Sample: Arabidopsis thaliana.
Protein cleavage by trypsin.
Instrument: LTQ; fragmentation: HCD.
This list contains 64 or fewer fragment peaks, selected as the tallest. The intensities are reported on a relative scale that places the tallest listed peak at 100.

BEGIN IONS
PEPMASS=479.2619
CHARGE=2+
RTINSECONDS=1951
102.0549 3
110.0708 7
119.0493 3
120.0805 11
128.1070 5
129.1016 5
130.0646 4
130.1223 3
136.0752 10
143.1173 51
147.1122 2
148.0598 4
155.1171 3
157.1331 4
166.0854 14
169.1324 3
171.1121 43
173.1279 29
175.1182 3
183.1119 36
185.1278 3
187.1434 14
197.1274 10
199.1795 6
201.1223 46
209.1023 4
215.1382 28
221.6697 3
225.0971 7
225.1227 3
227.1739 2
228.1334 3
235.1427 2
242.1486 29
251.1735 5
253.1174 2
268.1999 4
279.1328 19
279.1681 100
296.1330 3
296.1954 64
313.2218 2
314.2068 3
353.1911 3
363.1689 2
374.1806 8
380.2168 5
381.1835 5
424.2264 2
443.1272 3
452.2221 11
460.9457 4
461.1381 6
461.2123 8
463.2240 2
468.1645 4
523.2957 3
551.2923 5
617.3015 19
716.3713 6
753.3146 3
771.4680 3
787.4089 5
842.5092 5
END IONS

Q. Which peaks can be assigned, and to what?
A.
mz,ion
175.12,y1 +R
617.30,y5
716.37,y6 +V
787.41,y7 +A
171.11,b2 +AV
242.15,b3 +A
143.12,a2

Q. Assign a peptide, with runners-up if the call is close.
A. AVAVVMDPR, high

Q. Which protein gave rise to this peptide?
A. signal-recognition-particle GTPase (AT9943_LOCUS1322, A0A7G2DTD3), residues 936 to 944 (not unique: other genes encoding it, 5).